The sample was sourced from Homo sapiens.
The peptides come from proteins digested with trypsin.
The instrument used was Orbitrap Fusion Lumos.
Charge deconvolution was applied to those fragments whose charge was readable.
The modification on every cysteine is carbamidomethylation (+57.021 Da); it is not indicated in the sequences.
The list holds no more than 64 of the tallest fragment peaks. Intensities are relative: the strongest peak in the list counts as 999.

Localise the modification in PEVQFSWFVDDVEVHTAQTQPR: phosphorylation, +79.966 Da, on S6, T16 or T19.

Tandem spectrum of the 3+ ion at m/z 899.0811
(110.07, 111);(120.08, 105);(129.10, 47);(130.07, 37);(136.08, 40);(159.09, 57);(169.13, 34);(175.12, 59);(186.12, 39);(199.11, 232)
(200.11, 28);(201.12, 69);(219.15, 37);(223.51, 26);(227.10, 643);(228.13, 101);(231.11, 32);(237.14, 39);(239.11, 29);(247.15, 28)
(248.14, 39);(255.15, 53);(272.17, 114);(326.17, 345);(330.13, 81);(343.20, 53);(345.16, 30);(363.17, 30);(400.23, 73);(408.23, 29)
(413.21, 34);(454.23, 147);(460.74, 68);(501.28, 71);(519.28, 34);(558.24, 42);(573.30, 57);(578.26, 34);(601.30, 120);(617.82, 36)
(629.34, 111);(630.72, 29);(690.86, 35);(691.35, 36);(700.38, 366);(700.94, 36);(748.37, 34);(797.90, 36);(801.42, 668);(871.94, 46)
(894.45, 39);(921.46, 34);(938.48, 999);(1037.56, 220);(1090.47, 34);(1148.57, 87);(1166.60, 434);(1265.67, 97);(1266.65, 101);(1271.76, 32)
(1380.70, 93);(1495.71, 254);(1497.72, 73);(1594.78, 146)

The peptide is PEVQFS(ph)WFVDDVEVHTAQTQPR; the site is S6. Agreement with y7 at 801.42, y8 at 938.48 and y10 at 1166.60 is found for S6 but not for T16. y7 at 801.42, y8 at 938.48 and y10 at 1166.60 will fit S6 but will not fit T19.

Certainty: very high
Peak assignments: {"175.12": "y1", "272.17": "y2", "400.23": "y3", "501.28": "y4", "629.34": "y5", "700.38": "y6", "801.42": "y7", "938.48": "y8", "1037.56": "y9", "519.28": "y9(2+)", "1166.60": "y10", "1265.67": "y11", "1380.70": "y12", "1495.71": "y13", "748.37": "y13(2+)", "1594.78": "y14", "797.90": "y14(2+)", "227.10": "b2", "326.17": "b3", "454.23": "b4", "601.30": "b5", "255.15": "y2-NH3", "921.46": "y8-NH3", "460.74": "y8-H2O(2+)", "199.11": "a2", "573.30": "a5", "219.15": "internal-FV-CO", "228.13": "internal-VQ", "237.14": "internal-VH", "239.11": "internal-HT", "247.15": "internal-FV", "330.13": "internal-VDD", "110.07": "imm H", "120.08": "imm F", "159.09": "imm W"}